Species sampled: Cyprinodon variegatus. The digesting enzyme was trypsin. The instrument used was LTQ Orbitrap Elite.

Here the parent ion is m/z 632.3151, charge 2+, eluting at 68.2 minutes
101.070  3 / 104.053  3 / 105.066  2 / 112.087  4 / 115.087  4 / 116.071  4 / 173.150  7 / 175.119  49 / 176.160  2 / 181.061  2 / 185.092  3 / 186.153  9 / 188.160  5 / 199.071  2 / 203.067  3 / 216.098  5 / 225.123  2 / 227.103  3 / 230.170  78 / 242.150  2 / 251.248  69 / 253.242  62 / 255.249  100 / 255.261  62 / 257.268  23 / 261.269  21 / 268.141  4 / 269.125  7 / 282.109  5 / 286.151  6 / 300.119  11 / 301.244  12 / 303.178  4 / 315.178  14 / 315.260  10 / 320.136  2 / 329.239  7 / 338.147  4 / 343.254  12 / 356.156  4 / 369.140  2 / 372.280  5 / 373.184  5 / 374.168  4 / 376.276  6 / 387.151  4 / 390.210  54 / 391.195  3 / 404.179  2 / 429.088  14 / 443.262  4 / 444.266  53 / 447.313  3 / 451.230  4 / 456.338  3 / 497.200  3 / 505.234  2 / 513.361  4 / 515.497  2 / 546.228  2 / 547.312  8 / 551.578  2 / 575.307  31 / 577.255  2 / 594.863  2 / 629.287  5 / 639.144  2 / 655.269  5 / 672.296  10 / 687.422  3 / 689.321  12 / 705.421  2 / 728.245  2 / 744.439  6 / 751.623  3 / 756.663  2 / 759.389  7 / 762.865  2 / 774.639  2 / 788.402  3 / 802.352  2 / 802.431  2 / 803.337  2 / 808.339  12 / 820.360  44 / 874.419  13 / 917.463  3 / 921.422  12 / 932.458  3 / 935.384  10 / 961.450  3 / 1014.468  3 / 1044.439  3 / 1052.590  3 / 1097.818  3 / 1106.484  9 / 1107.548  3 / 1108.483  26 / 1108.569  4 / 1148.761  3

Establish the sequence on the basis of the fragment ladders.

Precursor (2+) at m/z 632.3151: neutral mass 1262.616 Da.

Beginning at water plus a proton (19.018), read the y ions from the C-terminus:
y1 175.119: +156.101 = R
y2 303.178: +128.059 = Q
y3 390.210: +87.032 = S
y4 505.234: +115.024 = D
y6 689.321: +184.087 = a gap (could be P + S, in either order)
y7 820.360: +131.039 = M
y8 935.384: +115.024 = D
From the last y ion to the intact peptide (MH+): 328.24 = V with the terminal +229.16

Start at 1.007 (a proton) and follow the b series from the N-terminus:
b1 329.239: +328.232 = V with the terminal +229.16
b2 444.266: +115.027 = D
b3 575.307: +131.041 = M
b5 759.389: +184.082 = a gap (could be P + S, in either order)
b6 874.419: +115.030 = D
b7 961.450: +87.031 = S
MH+ - H2O - last b ion: 284.16 = a gap (could be Q + R, in either order)

Putting the steps together: [TMT6plex]-VDM<gap 184.082>DSQR. This is not a full sequence.

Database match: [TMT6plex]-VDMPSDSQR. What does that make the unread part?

The gap of 184.082 is PS, calculated 184.085.
Its calculated mass is 1262.613 Da, and the precursor gives 1262.616.

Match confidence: very strong
Annotated peaks: 101.070 imm(Q) | 104.053 imm(M) | 112.087 imm(R-NH3) | 175.119 y_1+ | 230.170 tag ion | 282.109 PSD-H2O internal | 286.151 y_2-NH3+ | 300.119 PSD internal | 301.244 a_1+ | 303.178 y_2+ | 329.239 b_1+ | 373.184 y_3-NH3+ | 387.151 PSDS internal | 390.210 y_3+ | 444.266 b_2+ | 505.234 y_4+ | 547.312 a_3+ | 575.307 b_3+ | 672.296 y_6-NH3+ | 689.321 y_6+ | 759.389 b_5+ | 802.352 y_7-H2O+ | 803.337 y_7-NH3+ | 820.360 y_7+ | 874.419 b_6+ | 935.384 y_8+ | 961.450 b_7+